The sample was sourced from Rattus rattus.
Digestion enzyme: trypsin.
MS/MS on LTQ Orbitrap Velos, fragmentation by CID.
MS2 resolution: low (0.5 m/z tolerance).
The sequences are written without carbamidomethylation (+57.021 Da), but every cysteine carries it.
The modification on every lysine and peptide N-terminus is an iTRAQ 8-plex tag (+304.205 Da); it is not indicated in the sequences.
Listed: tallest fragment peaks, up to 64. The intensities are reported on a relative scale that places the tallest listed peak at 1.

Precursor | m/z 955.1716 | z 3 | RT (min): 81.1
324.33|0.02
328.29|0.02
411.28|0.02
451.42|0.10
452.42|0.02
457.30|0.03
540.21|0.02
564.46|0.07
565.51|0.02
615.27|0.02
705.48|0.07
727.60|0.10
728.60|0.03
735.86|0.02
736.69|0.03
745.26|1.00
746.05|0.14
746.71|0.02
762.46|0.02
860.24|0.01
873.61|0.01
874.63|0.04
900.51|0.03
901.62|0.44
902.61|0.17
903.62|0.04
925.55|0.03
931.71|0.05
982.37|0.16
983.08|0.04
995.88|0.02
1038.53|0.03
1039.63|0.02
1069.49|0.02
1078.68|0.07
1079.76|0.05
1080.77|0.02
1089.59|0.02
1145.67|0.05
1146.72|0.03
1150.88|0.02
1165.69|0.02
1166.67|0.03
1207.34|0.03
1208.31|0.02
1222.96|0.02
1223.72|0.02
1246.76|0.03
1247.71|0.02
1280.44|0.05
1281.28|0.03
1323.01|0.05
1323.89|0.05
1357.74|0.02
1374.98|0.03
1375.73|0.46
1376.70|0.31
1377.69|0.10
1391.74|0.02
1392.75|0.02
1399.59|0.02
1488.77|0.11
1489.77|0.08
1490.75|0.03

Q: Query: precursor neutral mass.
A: 2862.493 Da, which is the difference m/z − 1.00728 multiplied by 3.

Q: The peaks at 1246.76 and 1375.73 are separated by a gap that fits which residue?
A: The gap equals 128.97 and corresponds to glutamate (E), which has a residue mass of 129.04.

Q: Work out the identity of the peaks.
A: y1 = 451.42, y2 = 564.46, y3 = 727.60, y4 = 874.63, y5 = 931.71, y6 = 1078.68, y7 = 1165.69, y9 = 1391.74, y10 = 1488.77, y10++ = 745.26, y14++ = 982.37, b4 = 705.48, b6 = 901.62, b8 = 1145.67, b9 = 1246.76, b10 = 1375.73, b18++ = 1150.88, b19++ = 1207.34, y1 isotope = 452.42, y2 isotope = 565.51, y3 isotope = 728.60, b6 isotope = 902.61, y6 isotope = 1079.76, b8 isotope = 1146.72, b9 isotope = 1247.71, b10 isotope = 1376.70, y9 isotope = 1392.75, y10 isotope = 1489.77

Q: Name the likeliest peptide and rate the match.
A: DVGEPVPFTEPPESFGFYIK, confident, 99%

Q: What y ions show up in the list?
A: y1, y2, y3, y4, y5, y6, y7, y9, y10 and y14.

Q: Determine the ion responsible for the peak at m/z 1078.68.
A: The peak at m/z 1078.68 belongs to y6, i.e. the last 6 residues (FGFYIK), charge 1+.

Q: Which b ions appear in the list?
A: b4, b6, b8, b9, b10, b18 and b19.

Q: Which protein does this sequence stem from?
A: Leucine-rich PPR motif-containing protein, mitochondrial (Lrpprc, Q5SGE0, Rattus norvegicus), residues 1363 to 1382.